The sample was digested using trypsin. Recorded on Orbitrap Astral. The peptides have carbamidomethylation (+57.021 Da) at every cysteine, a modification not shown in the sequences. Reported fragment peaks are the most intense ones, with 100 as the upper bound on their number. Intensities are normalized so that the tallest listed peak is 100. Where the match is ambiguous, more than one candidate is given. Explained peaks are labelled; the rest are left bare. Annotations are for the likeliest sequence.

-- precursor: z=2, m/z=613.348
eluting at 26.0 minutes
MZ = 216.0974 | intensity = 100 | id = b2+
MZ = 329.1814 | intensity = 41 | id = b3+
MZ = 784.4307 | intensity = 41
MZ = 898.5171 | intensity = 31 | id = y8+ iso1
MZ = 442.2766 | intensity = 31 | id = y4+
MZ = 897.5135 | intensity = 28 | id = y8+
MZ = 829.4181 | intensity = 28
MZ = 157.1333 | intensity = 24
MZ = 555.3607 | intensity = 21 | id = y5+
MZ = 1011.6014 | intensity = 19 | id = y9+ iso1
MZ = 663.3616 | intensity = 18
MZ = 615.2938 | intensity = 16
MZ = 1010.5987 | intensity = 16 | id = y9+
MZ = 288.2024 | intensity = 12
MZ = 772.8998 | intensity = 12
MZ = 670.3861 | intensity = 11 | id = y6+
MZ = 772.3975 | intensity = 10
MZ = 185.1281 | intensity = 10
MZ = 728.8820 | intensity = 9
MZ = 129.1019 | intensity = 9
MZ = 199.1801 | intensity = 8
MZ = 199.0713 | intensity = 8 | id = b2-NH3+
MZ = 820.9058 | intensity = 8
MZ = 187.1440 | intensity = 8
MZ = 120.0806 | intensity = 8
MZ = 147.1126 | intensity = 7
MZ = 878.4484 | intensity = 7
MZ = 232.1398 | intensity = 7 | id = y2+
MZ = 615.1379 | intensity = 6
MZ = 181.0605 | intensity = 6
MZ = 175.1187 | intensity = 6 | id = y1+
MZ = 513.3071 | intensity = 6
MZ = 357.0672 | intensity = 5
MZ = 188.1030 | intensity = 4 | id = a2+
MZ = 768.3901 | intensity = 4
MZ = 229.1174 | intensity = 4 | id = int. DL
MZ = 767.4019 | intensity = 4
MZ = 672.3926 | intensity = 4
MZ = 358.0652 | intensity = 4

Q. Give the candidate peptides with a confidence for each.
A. SQIINDLPLGR
Est. probability: 99%

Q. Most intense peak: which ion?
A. At m/z 216.0974: b2+, corresponding to the first 2 residues (SQ), charge 1+.